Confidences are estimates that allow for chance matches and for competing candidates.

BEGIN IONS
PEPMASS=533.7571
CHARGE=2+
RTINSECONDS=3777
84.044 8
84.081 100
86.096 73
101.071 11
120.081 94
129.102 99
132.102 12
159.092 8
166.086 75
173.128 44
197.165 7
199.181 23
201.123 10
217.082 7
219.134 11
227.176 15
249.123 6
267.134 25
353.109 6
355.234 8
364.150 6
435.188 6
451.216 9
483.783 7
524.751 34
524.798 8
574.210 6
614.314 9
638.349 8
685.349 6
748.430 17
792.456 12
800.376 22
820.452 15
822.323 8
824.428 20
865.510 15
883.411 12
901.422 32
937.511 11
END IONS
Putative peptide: ILQDGSADTF (0.99)
Modifications: none | Elemental formula: C46H71N11O18 | Precursor mass error: +1.7 ppm | Matched intensity: 53% | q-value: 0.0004 | Organism: Homo sapiens | Observed mass: 1065.500 Da
What each peak is: y1 +F (166.086) | y2 +T (267.134) | b2 +IL (227.176) | b3 +Q (355.234) | b6 +DGS (614.314) | b7 +A (685.349) | b8 +D (800.376) | b9 +T (901.422) | y2-H2O (249.123) | y3-H2O (364.150) | y4-H2O (435.188) | y8-H2O (822.323) | b9-H2O (883.411) | a2 (199.181) | precursor-H2O++ (524.751) | int DT (217.082) | imm Q-NH3 (84.044) | imm L/I (86.096) | imm Q (101.071) | imm F (120.081)

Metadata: organism=Homo sapiens. Experimental condition: run type: fraction series; strain: SK-N-MC expressing HLA-A*02:01; material: cells; health: Ewing sarcoma; treatment: interferon gamma; dose: 100 IU/mL; time: 24 h; extract: HLA class I peptides (bb7.2 immunoprecipitation); fraction: 6. Proteolytic digestion was not part of the sample preparation. For these measurements the instrument was Orbitrap Fusion and fragmentation was done by HCD.